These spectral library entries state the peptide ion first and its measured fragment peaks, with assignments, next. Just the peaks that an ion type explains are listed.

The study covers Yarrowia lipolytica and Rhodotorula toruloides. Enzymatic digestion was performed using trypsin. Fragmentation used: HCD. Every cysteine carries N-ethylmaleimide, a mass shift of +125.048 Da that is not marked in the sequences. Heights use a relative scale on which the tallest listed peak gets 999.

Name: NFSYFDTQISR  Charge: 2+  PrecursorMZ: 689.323
120.079 186 imm. F
136.075 112 imm. Y
175.117 81 y1+
234.121 600 a2+
245.091 96 b2-NH3+
262.116 351 b2+
262.146 121 y2+
331.137 211 b3-H2O+
349.149 78 b3+
604.337 198 y5+
680.310 248 prec-H2O++
719.358 228 y6+
866.426 642 y7+
1029.491 559 y8+
1116.522 999 y9+
Confidence in the match: 99%

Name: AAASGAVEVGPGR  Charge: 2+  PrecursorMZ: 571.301
115.086 288 a2+
143.081 327 b2+
159.075 130 internal AS
214.117 286 b3+
283.139 280 b4-H2O+
340.163 201 b5-H2O+
386.212 630 y4+
429.210 191 b6+
485.281 458 y5+
510.266 169 b7-H2O+
562.299 285 prec-H2O++
614.323 883 y6+
713.394 649 y7+
784.430 268 y8+
841.449 768 y9+
928.481 999 y10+
999.510 369 y11+
Confidence in the match: 99%

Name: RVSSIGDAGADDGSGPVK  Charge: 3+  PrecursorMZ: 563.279
129.064 55 internal AG
129.101 30 y1-H2O+
130.084 51 y1-NH3+
147.111 90 y1+
159.075 29 internal DA-CO
173.054 58 internal GD
187.069 44 internal DA
244.091 81 internal GDA
286.139 34 internal IGD
315.128 37 internal DAGA
343.232 74 y3+
358.188 42 b7++
359.120 25 internal GADD
384.703 41 b8-H2O++
393.707 141 b8++
400.253 126 y4+
412.227 57 b4-H2O+
413.212 39 b4-NH3+
422.217 75 b9++
423.202 26 y9++
430.239 153 b4+
457.737 24 b10++
487.286 48 y5+
515.328 78 a5+
525.318 35 b5-H2O+
543.324 219 b5+
544.308 310 y6+
557.276 33 prec-H2O+++
600.345 170 b6+
659.335 384 y7+
697.364 33 b7-H2O+
715.372 999 b7+
756.350 78 y8-H2O+
757.336 26 y8-NH3+
774.362 864 y8+
786.409 240 b8+
815.439 30 a9+
825.419 93 b9-H2O+
827.389 29 y9-H2O+
843.431 479 b9+
845.399 248 y9+
884.408 39 y10-H2O+
902.420 633 y10+
914.468 59 b10+
973.456 81 y11+
Confidence in the match: 99%